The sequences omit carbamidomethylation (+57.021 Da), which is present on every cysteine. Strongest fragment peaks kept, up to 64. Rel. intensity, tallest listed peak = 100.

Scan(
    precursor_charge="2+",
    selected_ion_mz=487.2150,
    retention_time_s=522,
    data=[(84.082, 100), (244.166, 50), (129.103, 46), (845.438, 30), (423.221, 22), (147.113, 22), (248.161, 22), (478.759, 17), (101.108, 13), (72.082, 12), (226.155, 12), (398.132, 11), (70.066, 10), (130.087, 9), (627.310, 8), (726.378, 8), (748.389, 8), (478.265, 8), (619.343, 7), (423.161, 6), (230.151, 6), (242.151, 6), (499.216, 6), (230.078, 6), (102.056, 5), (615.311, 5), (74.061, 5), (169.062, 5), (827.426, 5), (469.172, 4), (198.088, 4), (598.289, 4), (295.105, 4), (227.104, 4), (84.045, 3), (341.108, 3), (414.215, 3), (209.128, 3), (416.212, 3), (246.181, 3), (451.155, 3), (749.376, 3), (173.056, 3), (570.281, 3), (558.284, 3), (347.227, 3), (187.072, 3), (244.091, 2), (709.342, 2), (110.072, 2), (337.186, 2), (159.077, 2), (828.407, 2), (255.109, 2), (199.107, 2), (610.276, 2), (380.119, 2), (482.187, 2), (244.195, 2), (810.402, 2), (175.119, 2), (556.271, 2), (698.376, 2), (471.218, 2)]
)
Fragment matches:
mz,ion
147.113,y1
244.166,y2
416.212,y4
558.284,y6
615.311,y7
187.072,b2
244.091,b3
129.103,y1-18
130.087,y1-17
598.289,y7-17
169.062,b2-18
341.108,b4-18
398.132,b5-18
469.172,b6-18
102.056,a1
159.077,a2
230.078,int(GGD)
70.066,P immonium
84.045,E-18 immonium
84.082,K-17 immonium
101.108,K immonium
Proposed sequence: EGGDGAAGDPK, 99%
Mods: none
Theoretical neutral mass: 972.4149 Da
Mass error: +0.6 ppm
Matched intensity: 55%
Bond coverage: 7 of 10
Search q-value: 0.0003
Source protein: 28 kDa heat- and acid-stable phosphoprotein (PDAP1, Q13442)
Taxon: Homo sapiens
Neutral mass: 972.415 Da
Another precursor seems to contribute: KPESNAVTK (2+), giving b2 226.155, y2 248.161, y3 347.227, b5 556.271, y6 619.343, b6 627.310, b7 726.378, y7 748.389, b8 827.426, y8 845.438

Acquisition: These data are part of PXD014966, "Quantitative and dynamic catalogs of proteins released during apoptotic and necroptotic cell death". Sample source (organism): Homo sapiens. Urea denaturation and sonication, DTT reduction, iodoacetamide alkylation, LysC/trypsin overnight digestion, C18 StageTip cleanup; label-free LC-MS/MS on Orbitrap instruments. Sample conditions: time: 1 h; method: label-free. Digestion enzyme: trypsin. Acquired with HCD fragmentation.